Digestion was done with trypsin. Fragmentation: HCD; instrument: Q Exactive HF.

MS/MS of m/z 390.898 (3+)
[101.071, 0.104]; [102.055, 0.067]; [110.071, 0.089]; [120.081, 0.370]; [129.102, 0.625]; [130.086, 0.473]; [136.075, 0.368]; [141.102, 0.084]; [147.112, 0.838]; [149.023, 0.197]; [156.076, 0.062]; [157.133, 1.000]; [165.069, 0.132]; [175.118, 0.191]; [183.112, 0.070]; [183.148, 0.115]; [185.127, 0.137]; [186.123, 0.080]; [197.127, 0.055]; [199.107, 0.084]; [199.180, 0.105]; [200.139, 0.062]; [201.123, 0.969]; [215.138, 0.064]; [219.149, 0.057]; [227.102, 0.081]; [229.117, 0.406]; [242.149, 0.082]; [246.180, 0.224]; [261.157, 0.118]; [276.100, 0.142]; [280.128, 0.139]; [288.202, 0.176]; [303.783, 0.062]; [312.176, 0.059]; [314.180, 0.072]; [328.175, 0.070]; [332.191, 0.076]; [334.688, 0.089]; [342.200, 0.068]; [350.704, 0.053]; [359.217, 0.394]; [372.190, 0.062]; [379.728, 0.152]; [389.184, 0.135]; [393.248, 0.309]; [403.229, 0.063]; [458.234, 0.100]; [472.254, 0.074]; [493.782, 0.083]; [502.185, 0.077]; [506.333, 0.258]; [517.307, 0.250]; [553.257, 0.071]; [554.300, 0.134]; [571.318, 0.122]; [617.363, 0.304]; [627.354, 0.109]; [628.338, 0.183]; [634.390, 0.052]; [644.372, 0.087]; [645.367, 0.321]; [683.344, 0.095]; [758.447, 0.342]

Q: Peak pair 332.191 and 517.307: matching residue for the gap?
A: The gap amounts to 185.116; the matching residue is lysine (K) with carbamidomethylation at residue mass 185.116.

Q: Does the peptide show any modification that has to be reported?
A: Yes, it has carbamidomethylation on K7.

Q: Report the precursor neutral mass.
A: Using (m/z − 1.00728) × 3, the mass is 1169.672 Da.

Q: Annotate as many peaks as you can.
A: 147.112 = y1, 261.157 = y2, 332.191 = y3, 517.307 = y4, 645.367 = y5, 758.447 = y6, 379.728 = y6^2, 493.782 = y8^2, 185.127 = b2, 129.102 = y1-18, 130.086 = y1-17, 314.180 = y3-18, 628.338 = y5-17, 157.133 = a2, 342.200 = internal IDL, 101.071 = Q immonium

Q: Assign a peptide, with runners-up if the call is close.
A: AIDLIQK[+57.0215]ANK
How sure: strong, 90%
Not ruled out: none

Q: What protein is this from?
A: Uncharacterized protein LOC116290938 (LOC116290938, A0A6P8HMQ5, Actinia tenebrosa), residues 639 to 648.

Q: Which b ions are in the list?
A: b2.

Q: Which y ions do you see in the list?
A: y1, y2, y3, y4, y5, y6 and y8.